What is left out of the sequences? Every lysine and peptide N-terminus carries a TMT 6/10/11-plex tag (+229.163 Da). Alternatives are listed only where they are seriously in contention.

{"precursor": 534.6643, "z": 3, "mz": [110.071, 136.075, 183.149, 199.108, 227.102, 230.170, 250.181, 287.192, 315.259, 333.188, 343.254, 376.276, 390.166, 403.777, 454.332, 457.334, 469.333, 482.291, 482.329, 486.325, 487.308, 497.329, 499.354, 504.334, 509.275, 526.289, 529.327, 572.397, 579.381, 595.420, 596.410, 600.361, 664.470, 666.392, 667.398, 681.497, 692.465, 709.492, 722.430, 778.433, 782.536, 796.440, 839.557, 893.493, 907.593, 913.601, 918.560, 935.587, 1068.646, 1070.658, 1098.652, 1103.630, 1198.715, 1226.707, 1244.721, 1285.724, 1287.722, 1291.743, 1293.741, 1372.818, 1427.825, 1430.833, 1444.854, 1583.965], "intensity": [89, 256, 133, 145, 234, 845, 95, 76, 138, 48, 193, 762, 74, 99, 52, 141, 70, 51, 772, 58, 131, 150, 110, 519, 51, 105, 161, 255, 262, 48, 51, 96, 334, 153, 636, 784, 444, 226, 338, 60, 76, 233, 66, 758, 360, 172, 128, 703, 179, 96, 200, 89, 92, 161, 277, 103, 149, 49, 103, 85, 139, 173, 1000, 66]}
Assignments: 376.276 y1 +K, 504.334 y2 +Q, 667.398 y3 +Y, 796.440 y4 +E, 893.493 y5 +P, 1103.630 y7 +PI, 343.254 b1 +I, 499.354 b2 +R, 250.181 b2(2+), 596.410 b3 +P, 709.492 b4 +I, 403.777 b5(2+) +P, 935.587 b6 +E, 1098.652 b7 +Y, 1226.707 b8 +Q, 486.325 y2-H2O, 487.308 y2-NH3, 778.433 y4-H2O, 482.329 b2-NH3, 579.381 b3-NH3, 692.465 b4-NH3, 918.560 b6-NH3, 315.259 a1, 681.497 a4, 907.593 a6, 1070.658 a7, 1198.715 a8, 199.108 int. PE-CO, 227.102 int. PE, 390.166 int. PEY, 136.075 imm(Y), 230.170 intact tag
Call: IRPIPEYQK
Assignment confidence: firm
Modified residues: only the fixed ones
Theoretical neutral mass: 1600.9707 Da
Precursor mass error: +0.3 ppm
Backbone bonds with an ion: 8 of 8
From protein: Alkylglycerone-phosphate synthase (AGPS, A0A8C0SXK7)
Protein positions: 382-390

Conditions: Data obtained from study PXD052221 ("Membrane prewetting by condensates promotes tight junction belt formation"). The sample was obtained from Canis lupus familiaris. Protease for the digest: trypsin. Instrument for these spectra: Orbitrap Fusion Lumos.